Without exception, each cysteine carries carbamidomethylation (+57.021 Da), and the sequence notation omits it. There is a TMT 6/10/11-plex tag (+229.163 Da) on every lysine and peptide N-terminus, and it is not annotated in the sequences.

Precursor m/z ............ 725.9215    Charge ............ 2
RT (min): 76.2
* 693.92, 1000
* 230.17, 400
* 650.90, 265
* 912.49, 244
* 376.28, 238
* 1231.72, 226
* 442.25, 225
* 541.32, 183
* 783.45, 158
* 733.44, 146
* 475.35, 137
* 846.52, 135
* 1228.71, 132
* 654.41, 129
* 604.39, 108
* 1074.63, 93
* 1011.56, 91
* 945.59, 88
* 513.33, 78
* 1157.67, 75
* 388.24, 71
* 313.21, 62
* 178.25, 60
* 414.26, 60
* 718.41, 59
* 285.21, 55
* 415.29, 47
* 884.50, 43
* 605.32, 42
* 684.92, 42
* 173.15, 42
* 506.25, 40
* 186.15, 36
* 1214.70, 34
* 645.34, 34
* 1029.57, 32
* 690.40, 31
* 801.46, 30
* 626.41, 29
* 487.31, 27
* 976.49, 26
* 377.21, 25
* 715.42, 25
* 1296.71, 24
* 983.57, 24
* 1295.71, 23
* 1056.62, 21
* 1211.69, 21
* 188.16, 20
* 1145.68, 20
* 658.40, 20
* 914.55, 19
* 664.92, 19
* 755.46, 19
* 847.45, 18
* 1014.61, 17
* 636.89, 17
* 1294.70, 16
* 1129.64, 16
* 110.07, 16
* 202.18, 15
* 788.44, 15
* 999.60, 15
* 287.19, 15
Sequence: M[+15.9949]EVIEEVK (prob. 0.99)
Mods: oxidation on M1
Error: +8.9 ppm
Explained intensity: 66%
Measured neutral mass: 1449.828 Da
Fragment ions:
| m/z | ion |
|---|---|
| 376.28 | y1+ |
| 475.35 | y2+ |
| 604.39 | y3+ |
| 733.44 | y4+ |
| 846.52 | y5+ |
| 945.59 | y6+ |
| 1074.63 | y7+ |
| 377.21 | b1+ |
| 506.25 | b2+ |
| 605.32 | b3+ |
| 718.41 | b4+ |
| 847.45 | b5+ |
| 976.49 | b6+ |
| 715.42 | y4-H2O+ |
| 1056.62 | y7-H2O+ |
| 442.25 | b2-CH4SO+ |
| 541.32 | b3-CH4SO+ |
| 654.41 | b4-CH4SO+ |
| 783.45 | b5-CH4SO+ |
| 912.49 | b6-CH4SO+ |
| 1011.56 | b7-CH4SO+ |
| 693.92 | prec-CH4SO++ |
| 230.17 | intact tag |

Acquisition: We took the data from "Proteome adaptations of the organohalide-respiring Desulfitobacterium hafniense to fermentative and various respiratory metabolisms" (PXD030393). The sample analysed here came from Desulfitobacterium hafniense DCB-2. Conditions of this sample: strain: DCB-2; material: cells; extract: OFF-Gel peptide fraction; fraction: 01. Enzyme: trypsin. Note that the data were acquired on Orbitrap Fusion Lumos with HCD fragmentation.